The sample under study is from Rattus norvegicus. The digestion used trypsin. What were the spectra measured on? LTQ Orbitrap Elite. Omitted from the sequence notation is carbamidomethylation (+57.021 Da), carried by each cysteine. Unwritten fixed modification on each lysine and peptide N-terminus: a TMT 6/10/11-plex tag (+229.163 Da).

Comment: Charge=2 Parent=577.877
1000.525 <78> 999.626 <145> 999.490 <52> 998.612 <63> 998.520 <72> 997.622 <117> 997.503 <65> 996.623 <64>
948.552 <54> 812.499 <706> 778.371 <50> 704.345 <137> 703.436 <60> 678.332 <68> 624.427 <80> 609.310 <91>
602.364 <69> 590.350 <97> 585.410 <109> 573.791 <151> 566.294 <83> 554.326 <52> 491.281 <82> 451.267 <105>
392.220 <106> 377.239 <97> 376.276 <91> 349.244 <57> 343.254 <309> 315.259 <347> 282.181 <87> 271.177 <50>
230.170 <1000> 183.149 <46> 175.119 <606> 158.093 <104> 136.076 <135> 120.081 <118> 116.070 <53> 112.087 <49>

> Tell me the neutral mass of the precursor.
Neutral mass = 2 × (m/z − 1.00728) = 1153.739 Da.

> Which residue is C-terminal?
Arginine, symbol R.

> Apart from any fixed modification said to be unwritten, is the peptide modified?
No modifications to list.

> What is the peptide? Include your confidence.
IPIAVSGIR (prob. 99%)

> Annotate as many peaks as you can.
175.119 is y1; 602.364 is y6; 812.499 is y8; 343.254 is b1; 624.427 is b4; 158.093 is y1-17; 271.177 is y2-17; 315.259 is a1; 282.181 is internal PIA; 112.087 is imm. R-17; 230.170 is whole tag

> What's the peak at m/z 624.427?
The peak at m/z 624.427 comes from b4, that is, the first 4 residues (IPIA), charge 1+.

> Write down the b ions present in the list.
b1 and b4.

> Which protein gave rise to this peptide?
Stalled ribosome sensor GCN1 (Gcn1, F1LRI5), residues 2522 to 2530; the same sequence is also encoded elsewhere (other genes: 1).